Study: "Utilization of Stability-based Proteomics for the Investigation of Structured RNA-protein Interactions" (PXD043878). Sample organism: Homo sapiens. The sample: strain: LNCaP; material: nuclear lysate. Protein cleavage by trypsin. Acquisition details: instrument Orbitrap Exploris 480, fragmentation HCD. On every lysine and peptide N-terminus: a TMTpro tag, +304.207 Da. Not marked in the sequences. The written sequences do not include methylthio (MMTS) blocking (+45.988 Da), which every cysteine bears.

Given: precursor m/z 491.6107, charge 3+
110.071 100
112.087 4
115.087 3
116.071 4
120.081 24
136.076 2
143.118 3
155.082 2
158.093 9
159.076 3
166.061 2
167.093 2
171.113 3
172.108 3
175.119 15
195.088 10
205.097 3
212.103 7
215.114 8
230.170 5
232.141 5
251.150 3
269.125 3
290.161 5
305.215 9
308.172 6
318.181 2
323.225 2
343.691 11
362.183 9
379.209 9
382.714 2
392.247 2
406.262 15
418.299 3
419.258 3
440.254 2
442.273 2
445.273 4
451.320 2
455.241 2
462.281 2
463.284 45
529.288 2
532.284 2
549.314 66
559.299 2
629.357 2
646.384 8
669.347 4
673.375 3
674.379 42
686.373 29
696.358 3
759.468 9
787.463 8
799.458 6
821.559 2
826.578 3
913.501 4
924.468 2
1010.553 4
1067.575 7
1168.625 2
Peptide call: TGPNLHGLFGR
How sure: 0.99
Close rivals: nothing close
PTMs: only the fixed ones | Molecular formula: C60[13C]7H106N18[15N]2O17 | Calculated monoisotopic mass: 1471.8220 Da | Mass error: -8.0 ppm | Order taken from the database: G7-L8
Assigned peaks: y1 (175.119), y2 (232.141), y3 (379.209), y5 (549.314), y6 (686.373), y6++ (343.691), y7 (799.458), y8 (913.501), y9 (1010.553), y10 (1067.575), b1 (406.262), b2 (463.284), b4 (674.379), b5 (787.463), y1-NH3 (158.093), y2-NH3 (215.114), y3-NH3 (362.183), y5-NH3 (532.284), y6-NH3 (669.347), b2-H2O (445.273), a4 (646.384), a5 (759.468), int GL-CO (143.118), int GP (155.082), int HG-CO (167.093), int GL (171.113), int HG (195.088), int FG (205.097), int PN (212.103), int LH (251.150), int GPN (269.125), int LHG (308.172), int GLF (318.181), int HGLF (455.241), imm H (110.071), imm R-NH3 (112.087), imm F (120.081), cleaved tag (305.215)